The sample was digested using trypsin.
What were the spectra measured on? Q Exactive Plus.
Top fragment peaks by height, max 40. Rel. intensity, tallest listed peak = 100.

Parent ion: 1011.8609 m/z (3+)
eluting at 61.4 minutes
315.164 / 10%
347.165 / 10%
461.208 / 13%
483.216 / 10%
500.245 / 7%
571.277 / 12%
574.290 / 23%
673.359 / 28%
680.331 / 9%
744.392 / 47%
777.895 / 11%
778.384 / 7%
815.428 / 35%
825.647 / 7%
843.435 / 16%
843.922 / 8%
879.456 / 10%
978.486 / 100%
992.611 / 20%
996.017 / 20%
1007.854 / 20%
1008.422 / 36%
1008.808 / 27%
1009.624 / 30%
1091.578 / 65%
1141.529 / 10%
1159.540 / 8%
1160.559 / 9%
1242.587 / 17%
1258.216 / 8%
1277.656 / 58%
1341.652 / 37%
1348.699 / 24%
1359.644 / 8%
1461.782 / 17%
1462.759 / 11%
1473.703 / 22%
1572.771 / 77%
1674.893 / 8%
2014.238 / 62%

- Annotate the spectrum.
  TVN internal (315.164); y3 (347.165); y4 (461.208); b5-17 (483.216); b5 (500.245); b6 (571.277); y5 (574.290); y6 (673.359); y7 (744.392); y8 (815.428); y9 (978.486); y10 (1091.578); b12-18 (1141.529); b12 (1159.540); b13-18 (1242.587); y11 (1277.656); b14-18 (1341.652); y12 (1348.699); b14 (1359.644); y13 (1461.782); b15 (1473.703); b16 (1572.771); y15 (1674.893)

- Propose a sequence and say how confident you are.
  QTAQAAGTDTTITVNVLAWLYAAVINGDR (confident)

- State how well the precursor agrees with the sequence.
  The expected m/z is 1011.8595, making the error +1.4 ppm.

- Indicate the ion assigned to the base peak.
  m/z 978.486 represents y9, namely the last 9 residues (YAAVINGDR), charge 1+.

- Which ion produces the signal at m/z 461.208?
  What appears at m/z 461.208 is y4, namely the last 4 residues (NGDR), charge 1+.